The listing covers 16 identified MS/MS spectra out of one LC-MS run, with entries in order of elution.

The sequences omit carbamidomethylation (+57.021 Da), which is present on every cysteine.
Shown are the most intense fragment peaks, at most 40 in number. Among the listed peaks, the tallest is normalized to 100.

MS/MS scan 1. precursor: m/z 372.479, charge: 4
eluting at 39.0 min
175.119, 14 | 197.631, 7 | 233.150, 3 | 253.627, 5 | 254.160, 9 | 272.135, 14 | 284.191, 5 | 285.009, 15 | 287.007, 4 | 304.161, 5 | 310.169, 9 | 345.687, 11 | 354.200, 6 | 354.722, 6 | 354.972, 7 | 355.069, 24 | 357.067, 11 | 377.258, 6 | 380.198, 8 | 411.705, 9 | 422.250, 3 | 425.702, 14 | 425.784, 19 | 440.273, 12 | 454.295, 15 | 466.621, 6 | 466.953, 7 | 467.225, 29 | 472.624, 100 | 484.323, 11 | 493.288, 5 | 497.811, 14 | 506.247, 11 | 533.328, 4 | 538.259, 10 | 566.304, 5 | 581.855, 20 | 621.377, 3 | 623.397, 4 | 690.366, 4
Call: APRPASGPIRPIVR, 99%
PTMs: none
Theoretical neutral mass: 1485.8892 Da
Matched intensity: 56%
Cleavages seen: 10 of 13
Precursor neutral mass: 1485.887 Da
Fragment ions:
ion	m/z
y1	175.12
internal-PR	254.16
y7^3+	284.19
b7-H2O^2+	310.17
y13^4+	354.72
y13^4+ isotope	354.97
y6^2+	377.26
b4	422.25
y7^2+	425.78
y12^3+	440.27
y8^2+	454.30
y13^3+	472.62
y4	484.32
b5	493.29
y9^2+	497.81
y10^2+	533.33
internal-PRPASG	566.30
y11^2+	581.86
y5-NH3	623.40

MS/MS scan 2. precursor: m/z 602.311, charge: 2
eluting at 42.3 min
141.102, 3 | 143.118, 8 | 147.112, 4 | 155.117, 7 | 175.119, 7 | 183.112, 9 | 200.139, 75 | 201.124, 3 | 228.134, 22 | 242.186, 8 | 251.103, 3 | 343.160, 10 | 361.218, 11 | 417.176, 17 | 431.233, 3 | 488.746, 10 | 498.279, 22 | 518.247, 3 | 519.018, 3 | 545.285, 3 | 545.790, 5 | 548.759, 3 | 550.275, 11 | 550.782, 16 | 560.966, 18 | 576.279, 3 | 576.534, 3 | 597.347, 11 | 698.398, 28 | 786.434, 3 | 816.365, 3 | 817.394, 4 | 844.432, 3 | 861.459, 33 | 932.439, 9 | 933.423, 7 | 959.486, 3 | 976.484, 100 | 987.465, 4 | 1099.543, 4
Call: NIDYTVHSVR, 99%
PTMs: none
Theoretical neutral mass: 1202.6044 Da
Matched intensity: 70%
Cleavages seen: 8 of 9
Precursor neutral mass: 1202.607 Da
Fragment ions:
ion	m/z
y1	175.12
internal-TV-H2O	183.11
a2	200.14
internal-TV	201.12
b2	228.13
b3	343.16
y3	361.22
y7^2+	431.23
y8^2+	488.75
y4	498.28
y9^2+	545.29
y5	597.35
y6	698.40
y7-NH3	844.43
y7	861.46
y8	976.48

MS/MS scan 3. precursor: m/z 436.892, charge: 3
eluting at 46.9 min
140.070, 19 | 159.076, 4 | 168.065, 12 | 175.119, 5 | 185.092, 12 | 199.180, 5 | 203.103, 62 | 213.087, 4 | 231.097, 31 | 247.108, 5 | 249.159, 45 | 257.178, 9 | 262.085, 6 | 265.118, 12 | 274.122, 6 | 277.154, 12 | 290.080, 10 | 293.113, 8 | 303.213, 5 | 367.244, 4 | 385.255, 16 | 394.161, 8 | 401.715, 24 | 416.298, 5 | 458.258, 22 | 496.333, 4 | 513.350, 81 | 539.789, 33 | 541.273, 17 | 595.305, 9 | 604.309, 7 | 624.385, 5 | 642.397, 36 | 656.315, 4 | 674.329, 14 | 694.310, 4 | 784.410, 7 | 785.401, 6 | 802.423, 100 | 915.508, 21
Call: TEYLCEPLRK, 99%
PTMs: only the fixed ones
Theoretical neutral mass: 1307.6544 Da
Matched intensity: 83%
Cleavages seen: 8 of 9
Precursor neutral mass: 1307.654 Da
Fragment ions:
ion	m/z
a2	203.10
b2-H2O	213.09
b2	231.10
internal-YL-CO	249.16
y4^2+	257.18
internal-CE-CO	262.09
internal-EY-CO	265.12
internal-LC	274.12
internal-YL	277.15
internal-CE	290.08
internal-EY	293.11
y2	303.21
internal-PLR	367.24
b3	394.16
y6^2+	401.72
y3	416.30
y7^2+	458.26
y4	513.35
y8^2+	539.79
y9-H2O^2+	595.31
y9^2+	604.31
y5-H2O	624.39
y5	642.40
y6-H2O	784.41
y6-NH3	785.40
y6	802.42
y7	915.51

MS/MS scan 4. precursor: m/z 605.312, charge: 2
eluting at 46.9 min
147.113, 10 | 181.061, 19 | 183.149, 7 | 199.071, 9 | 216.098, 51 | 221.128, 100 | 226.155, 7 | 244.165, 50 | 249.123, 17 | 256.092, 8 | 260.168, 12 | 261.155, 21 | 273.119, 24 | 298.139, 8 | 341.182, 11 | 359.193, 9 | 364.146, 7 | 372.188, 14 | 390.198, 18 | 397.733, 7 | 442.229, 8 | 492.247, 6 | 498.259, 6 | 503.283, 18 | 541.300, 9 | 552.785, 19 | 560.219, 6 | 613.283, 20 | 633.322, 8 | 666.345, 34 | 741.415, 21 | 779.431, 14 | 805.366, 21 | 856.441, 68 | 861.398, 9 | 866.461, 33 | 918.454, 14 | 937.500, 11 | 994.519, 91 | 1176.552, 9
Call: SQGASIYIENK, 90%
PTMs: none
Theoretical neutral mass: 1208.6037 Da
Matched intensity: 45%
Cleavages seen: 9 of 10
Precursor neutral mass: 1208.609 Da
Fragment ions:
ion	m/z
y1	147.11
b2-NH3	199.07
b2	216.10
b3-NH3	256.09
y2	261.16
b3	273.12
y3-H2O	372.19
y3	390.20
y4	503.28
y10-H2O^2+	552.79
y5	666.35
y6	779.43
y7	866.46
y8	937.50
y9	994.52

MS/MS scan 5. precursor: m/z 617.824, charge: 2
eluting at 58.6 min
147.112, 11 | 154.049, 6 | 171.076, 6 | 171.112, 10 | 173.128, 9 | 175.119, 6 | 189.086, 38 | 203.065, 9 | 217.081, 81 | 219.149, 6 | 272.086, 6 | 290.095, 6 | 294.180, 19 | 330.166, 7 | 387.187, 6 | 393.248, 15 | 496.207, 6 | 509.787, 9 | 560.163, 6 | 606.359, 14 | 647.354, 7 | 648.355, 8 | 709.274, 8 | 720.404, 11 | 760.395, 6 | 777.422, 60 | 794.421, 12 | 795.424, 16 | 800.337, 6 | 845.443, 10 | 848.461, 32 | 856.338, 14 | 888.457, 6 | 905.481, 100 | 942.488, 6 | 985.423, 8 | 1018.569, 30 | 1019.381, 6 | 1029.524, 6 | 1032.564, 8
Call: SELGAGNGGVVFK, 99%
PTMs: none
Theoretical neutral mass: 1233.6354 Da
Matched intensity: 72%
Cleavages seen: 9 of 12
Precursor neutral mass: 1233.633 Da
Fragment ions:
ion	m/z
y1	147.11
internal-LG	171.11
a2	189.09
b2	217.08
y2	294.18
b3	330.17
b4	387.19
y3	393.25
y11^2+	509.79
y6	606.36
y7	720.40
y8-NH3	760.40
y8	777.42
y9	848.46
y10-NH3	888.46
y10	905.48
y11	1018.57

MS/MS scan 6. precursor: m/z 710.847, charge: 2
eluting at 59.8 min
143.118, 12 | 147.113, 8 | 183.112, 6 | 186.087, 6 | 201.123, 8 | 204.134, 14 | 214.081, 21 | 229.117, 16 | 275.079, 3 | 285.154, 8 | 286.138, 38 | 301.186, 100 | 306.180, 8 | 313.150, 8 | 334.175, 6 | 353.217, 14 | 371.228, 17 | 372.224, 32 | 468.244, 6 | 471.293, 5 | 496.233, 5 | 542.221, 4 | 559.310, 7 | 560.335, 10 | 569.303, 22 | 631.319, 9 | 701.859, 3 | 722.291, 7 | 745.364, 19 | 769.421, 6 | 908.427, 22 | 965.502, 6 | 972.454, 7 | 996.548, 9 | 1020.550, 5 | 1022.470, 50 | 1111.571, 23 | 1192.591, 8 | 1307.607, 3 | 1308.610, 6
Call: LDGINYNCVAPGK, 99%
PTMs: only the fixed ones
Theoretical neutral mass: 1419.6816 Da
Matched intensity: 60%
Cleavages seen: 12 of 12
Precursor neutral mass: 1419.679 Da
Fragment ions:
ion	m/z
y1	147.11
a2	201.12
y2	204.13
b2	229.12
internal-NC	275.08
internal-GIN	285.15
b3	286.14
y3	301.19
y4	372.22
y5	471.29
b5-NH3	496.23
y6	631.32
y7	745.36
y8	908.43
y9	1022.47
y12	1307.61

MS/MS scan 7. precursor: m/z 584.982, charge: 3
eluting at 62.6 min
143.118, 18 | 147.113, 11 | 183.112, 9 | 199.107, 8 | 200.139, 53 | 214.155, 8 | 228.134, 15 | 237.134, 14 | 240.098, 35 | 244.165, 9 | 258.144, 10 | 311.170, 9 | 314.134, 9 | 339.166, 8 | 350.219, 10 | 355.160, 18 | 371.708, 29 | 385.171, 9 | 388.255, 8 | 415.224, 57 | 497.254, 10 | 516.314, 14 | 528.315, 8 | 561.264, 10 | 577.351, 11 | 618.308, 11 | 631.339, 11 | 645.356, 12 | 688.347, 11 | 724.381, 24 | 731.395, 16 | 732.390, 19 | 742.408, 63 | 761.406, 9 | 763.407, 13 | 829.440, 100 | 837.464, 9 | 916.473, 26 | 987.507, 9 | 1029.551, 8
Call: NIVHLM(+15.99)LSSPEQIQK, 99%
PTMs: oxidation on M6
Theoretical neutral mass: 1751.9240 Da
Matched intensity: 69%
Cleavages seen: 9 of 14
Precursor neutral mass: 1751.924 Da
Fragment ions:
ion	m/z
y1	147.11
a2	200.14
b2	228.13
internal-VH	237.13
y2-NH3	258.14
internal-SPE	314.13
internal-IVH	350.22
internal-PEQ	355.16
y6^2+	371.71
y3	388.26
y7^2+	415.22
internal-VHLM(+15.99)	497.25
y4	516.31
y5	645.36
b6	724.38
y6	742.41
y13^2+	763.41
y7	829.44
b7	837.46
y8	916.47
y9	1029.55

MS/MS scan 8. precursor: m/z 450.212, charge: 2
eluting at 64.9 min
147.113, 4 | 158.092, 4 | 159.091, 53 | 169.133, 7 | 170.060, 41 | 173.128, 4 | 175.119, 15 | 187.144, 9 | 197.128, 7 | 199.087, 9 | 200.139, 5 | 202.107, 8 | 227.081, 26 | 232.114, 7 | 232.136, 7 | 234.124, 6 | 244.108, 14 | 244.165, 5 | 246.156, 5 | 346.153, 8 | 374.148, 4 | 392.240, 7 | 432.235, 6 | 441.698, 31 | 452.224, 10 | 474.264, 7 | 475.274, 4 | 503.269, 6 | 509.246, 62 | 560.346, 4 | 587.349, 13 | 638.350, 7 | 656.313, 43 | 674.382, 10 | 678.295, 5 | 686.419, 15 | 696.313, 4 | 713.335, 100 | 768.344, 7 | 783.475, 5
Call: WGFGGYGR, 99%
PTMs: none
Theoretical neutral mass: 898.4086 Da
Matched intensity: 57%
Cleavages seen: 5 of 7
Precursor neutral mass: 898.409 Da
Fragment ions:
ion	m/z
y1-NH3	158.09
imm W	159.09
y1	175.12
b2	244.11
precursor-NH3^2+	441.70
y4	452.22
y5	509.25
y6	656.31
y7-NH3	696.31
y7	713.34

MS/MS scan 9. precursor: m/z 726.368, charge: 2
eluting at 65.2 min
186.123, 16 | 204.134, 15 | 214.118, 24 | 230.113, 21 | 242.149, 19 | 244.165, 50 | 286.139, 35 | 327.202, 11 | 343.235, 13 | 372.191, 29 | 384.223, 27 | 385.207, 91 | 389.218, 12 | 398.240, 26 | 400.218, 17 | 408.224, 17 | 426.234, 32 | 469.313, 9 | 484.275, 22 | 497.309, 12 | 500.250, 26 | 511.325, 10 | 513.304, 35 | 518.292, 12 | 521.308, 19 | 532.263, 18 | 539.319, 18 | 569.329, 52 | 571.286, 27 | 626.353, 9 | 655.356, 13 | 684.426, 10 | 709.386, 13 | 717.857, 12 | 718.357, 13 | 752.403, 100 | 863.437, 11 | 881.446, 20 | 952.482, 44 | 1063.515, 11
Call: (-17.03)-QFLQAEPHNSLGK, 99%
PTMs: cyclisation to pyroglutamate on the N-terminus
Theoretical neutral mass: 1450.7205 Da
Matched intensity: 39%
Cleavages seen: 7 of 12
Precursor neutral mass: 1450.721 Da
Fragment ions:
ion	m/z
y2-H2O	186.12
y2	204.13
b3	372.19
internal-FLQ	389.22
b4	500.25
y5	518.29
y10-NH3^2+	532.26
b5	571.29
y6	655.36
precursor-NH3^2+	717.86
precursor-NH3^2+ isotope	718.36
y7	752.40
y8-H2O	863.44
y8	881.45
y9	952.48
y10-NH3	1063.52

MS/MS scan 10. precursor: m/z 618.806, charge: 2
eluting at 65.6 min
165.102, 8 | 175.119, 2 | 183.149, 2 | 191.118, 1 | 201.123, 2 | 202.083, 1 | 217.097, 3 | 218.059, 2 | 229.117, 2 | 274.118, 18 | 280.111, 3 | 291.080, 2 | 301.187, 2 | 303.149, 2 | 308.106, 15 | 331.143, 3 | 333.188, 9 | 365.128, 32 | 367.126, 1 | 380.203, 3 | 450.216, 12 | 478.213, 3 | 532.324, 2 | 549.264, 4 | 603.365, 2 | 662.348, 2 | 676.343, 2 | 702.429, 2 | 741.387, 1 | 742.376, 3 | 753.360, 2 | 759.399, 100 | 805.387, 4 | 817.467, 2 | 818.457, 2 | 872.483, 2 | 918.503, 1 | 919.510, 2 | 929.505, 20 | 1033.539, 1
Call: FCGIPITDTGR, 99%
PTMs: only the fixed ones
Theoretical neutral mass: 1235.5969 Da
Matched intensity: 77%
Cleavages seen: 7 of 10
Precursor neutral mass: 1235.597 Da
Fragment ions:
ion	m/z
y1	175.12
internal-CG	218.06
a2	280.11
b2	308.11
internal-CGI	331.14
y3	333.19
b3	365.13
y7^2+	380.20
a4	450.22
b4	478.21
y5	549.26
y6	662.35
y7-H2O	741.39
y7-NH3	742.38
y7	759.40
y8	872.48
y9	929.51

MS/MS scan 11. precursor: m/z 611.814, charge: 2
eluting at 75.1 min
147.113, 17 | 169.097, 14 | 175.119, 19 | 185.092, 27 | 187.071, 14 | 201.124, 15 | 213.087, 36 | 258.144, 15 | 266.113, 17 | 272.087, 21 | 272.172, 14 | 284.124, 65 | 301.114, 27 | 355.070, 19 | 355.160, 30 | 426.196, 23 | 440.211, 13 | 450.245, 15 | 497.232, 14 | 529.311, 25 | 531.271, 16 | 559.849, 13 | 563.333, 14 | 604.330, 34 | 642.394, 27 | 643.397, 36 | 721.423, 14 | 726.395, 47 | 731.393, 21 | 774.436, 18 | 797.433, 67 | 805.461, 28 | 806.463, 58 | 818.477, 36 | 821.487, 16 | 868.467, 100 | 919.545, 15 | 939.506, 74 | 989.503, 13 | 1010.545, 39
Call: DPAAAAYLFQR, 99%
PTMs: none
Theoretical neutral mass: 1221.6142 Da
Matched intensity: 53%
Cleavages seen: 8 of 10
Precursor neutral mass: 1221.613 Da
Fragment ions:
ion	m/z
internal-PA	169.10
y1	175.12
a2	185.09
b2	213.09
b3-H2O	266.11
b3	284.12
b4	355.16
b5	426.20
y3	450.25
b6	497.23
y4	563.33
y5	726.40
y6	797.43
y7	868.47
y8	939.51
y9	1010.55

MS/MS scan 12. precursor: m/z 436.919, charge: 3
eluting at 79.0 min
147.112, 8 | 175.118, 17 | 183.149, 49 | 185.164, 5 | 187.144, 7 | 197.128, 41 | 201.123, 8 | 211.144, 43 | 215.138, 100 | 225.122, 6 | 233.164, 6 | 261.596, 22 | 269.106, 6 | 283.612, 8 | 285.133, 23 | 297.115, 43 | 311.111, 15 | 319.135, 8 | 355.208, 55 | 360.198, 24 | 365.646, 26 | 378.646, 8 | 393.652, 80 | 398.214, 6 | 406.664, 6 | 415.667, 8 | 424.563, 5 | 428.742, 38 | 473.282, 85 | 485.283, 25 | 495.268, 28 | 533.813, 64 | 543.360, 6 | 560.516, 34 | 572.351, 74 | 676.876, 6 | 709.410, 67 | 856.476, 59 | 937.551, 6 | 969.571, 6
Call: EIPLFHVLNAR, 99%
PTMs: none
Theoretical neutral mass: 1307.7350 Da
Matched intensity: 67%
Cleavages seen: 8 of 10
Precursor neutral mass: 1307.735 Da
Fragment ions:
ion	m/z
y1	175.12
internal-IP-CO	183.15
internal-IP	211.14
a2	215.14
b2-H2O	225.12
internal-FH	285.13
y6^2+	355.21
y3	360.20
y7^2+	428.74
y4	473.28
y8^2+	485.28
internal-PLFH	495.27
y9^2+	533.81
y5	572.35
y6	709.41
y7	856.48

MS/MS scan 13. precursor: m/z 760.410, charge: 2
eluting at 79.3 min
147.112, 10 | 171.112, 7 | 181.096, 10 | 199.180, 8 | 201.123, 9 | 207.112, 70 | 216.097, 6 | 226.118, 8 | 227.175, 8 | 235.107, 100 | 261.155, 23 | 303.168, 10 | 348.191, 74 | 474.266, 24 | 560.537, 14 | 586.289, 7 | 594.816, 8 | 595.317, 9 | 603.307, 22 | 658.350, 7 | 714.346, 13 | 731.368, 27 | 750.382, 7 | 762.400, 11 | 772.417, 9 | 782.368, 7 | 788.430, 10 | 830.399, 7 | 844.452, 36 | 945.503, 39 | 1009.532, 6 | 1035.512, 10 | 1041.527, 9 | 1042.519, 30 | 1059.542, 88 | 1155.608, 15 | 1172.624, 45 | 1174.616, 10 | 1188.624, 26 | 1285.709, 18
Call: SFLLNTLQENVNK, 99%
PTMs: none
Theoretical neutral mass: 1518.8042 Da
Matched intensity: 79%
Cleavages seen: 10 of 12
Precursor neutral mass: 1518.805 Da
Fragment ions:
ion	m/z
y1	147.11
internal-LL-CO	199.18
a2	207.11
internal-NT	216.10
internal-LL	227.18
b2	235.11
y2	261.16
b3	348.19
y4	474.27
y5	603.31
b6-H2O	658.35
y6-NH3	714.35
y6	731.37
b7-NH3	772.42
y7	844.45
y8	945.50
y9-H2O	1041.53
y9-NH3	1042.52
y9	1059.54
y10-NH3	1155.61
y10	1172.62
y11	1285.71

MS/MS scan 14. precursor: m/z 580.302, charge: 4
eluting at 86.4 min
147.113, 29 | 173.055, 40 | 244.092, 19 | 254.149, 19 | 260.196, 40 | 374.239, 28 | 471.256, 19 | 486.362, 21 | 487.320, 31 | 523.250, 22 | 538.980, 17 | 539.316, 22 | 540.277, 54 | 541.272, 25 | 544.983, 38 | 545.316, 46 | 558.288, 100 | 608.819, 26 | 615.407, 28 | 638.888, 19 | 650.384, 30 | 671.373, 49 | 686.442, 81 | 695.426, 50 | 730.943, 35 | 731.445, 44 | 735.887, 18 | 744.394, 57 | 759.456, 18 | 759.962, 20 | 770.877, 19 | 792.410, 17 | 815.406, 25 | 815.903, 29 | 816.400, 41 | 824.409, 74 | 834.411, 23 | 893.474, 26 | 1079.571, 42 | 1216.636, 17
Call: KNDLSICGTLHSVDQYLNIK, 99%
PTMs: only the fixed ones
Theoretical neutral mass: 2317.1736 Da
Matched intensity: 57%
Cleavages seen: 13 of 19
Precursor neutral mass: 2317.179 Da
Fragment ions:
ion	m/z
y1	147.11
internal-DQ	244.09
y2	260.20
y3	374.24
b4	471.26
y4	487.32
b5-H2O	540.28
b5	558.29
y10^2+	608.82
y5	650.38
b6	671.37
y13-NH3^2+	735.89
y13^2+	744.39
b14^2+	770.88
y14-H2O^2+	815.41
y14-NH3^2+	815.90
y14-NH3^2+ isotope	816.40
y14^2+	824.41
y7	893.47
y9	1079.57
y10	1216.64

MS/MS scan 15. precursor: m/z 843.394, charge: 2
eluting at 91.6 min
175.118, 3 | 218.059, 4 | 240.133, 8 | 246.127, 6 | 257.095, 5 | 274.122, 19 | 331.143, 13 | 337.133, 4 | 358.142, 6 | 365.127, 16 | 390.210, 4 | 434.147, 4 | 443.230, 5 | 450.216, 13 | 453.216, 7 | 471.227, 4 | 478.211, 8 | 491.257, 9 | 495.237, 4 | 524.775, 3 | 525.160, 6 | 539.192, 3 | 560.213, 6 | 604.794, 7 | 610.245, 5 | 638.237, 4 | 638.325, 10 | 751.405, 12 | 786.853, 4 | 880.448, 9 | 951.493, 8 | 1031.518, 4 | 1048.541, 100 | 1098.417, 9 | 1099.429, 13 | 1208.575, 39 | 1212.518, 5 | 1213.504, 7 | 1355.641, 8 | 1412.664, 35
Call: LCGFCPAELFTNTR, 99%
PTMs: only the fixed ones
Theoretical neutral mass: 1684.7701 Da
Matched intensity: 79%
Cleavages seen: 12 of 13
Precursor neutral mass: 1684.773 Da
Fragment ions:
ion	m/z
y1	175.12
internal-CG	218.06
a2	246.13
b2	274.12
b3	331.14
internal-CGF	365.13
y3	390.21
a4	450.22
b4	478.21
y4	491.26
y9^2+	524.78
internal-CGFC	525.16
y10^2+	604.79
a5	610.25
b5	638.24
y5	638.33
y6	751.41
y13^2+	786.85
y7	880.45
y8	951.49
y9-NH3	1031.52
y9	1048.54
y10	1208.58
y11	1355.64
y12	1412.66

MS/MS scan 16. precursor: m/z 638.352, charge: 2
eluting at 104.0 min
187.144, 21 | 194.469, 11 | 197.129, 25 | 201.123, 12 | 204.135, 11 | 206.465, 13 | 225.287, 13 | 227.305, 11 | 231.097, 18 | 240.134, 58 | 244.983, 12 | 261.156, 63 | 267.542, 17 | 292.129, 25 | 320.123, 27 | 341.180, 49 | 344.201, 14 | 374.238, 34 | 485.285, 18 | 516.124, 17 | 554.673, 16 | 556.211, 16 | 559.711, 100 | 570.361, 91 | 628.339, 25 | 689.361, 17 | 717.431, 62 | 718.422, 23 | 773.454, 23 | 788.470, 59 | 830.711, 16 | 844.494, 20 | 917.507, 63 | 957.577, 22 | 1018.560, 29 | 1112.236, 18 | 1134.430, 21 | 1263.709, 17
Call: (+43.01)-TLTEAFPVLGGK, 99%
PTMs: carbamylation on the N-terminus
Theoretical neutral mass: 1274.6871 Da
Matched intensity: 51%
Cleavages seen: 8 of 11
Precursor neutral mass: 1274.689 Da
Fragment ions:
ion	m/z
internal-PV	197.13
y2	204.14
internal-TE	231.10
b2-H2O	240.13
y3	261.16
b3-H2O	341.18
y4	374.24
y6	570.36
y7	717.43
y8	788.47
y9	917.51
y10	1018.56

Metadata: This sample is of Homo sapiens origin. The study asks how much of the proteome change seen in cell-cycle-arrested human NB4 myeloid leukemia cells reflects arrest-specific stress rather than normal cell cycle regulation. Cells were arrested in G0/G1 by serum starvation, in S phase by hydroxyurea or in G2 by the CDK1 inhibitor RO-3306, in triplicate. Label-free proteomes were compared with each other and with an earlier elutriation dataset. Experimental condition: strain: NB4; material: cells; medium: RPMI-1640; method: label-free nanoLC-MS/MS, Q Exactive, Top10 HCD. Fragmented using HCD.